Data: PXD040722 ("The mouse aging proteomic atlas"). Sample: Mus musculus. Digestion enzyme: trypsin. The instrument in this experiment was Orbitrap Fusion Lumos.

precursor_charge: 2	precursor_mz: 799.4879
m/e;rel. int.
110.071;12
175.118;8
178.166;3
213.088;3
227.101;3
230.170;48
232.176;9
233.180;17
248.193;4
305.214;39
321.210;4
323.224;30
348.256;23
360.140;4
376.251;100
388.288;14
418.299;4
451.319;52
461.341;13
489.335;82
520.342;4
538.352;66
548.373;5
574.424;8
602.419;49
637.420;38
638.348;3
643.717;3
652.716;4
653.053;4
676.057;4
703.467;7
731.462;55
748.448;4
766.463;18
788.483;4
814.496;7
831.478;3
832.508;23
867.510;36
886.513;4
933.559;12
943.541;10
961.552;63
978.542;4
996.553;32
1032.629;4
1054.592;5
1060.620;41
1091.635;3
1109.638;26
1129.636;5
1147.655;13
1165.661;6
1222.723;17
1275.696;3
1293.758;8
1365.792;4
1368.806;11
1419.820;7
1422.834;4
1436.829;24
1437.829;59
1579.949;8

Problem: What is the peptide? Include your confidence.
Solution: (+304.21)-ALLETEVSK(+304.21) - confident

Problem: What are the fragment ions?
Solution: tag ion 305.214, a1 348.256, int ETE 360.140, b1 376.251, y1 451.319, a2 461.341, b2 489.335, y2-H2O 520.342, y2 538.352, a3 574.424, b3 602.419, y3 637.420, a4 703.467, b4 731.462, y4-H2O 748.448, y4 766.463, b5-H2O 814.496, b5 832.508, y5 867.510, a6 933.559, b6-H2O 943.541, b6 961.552, y6-H2O 978.542, y6 996.553, a7 1032.629, b7 1060.620, y7-H2O 1091.635, y7 1109.638, b8-H2O 1129.636, b8 1147.655, y8 1222.723

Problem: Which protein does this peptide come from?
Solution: AP-4 complex subunit sigma-1 (Ap4s1, Q9WVL1), residues 29 to 37.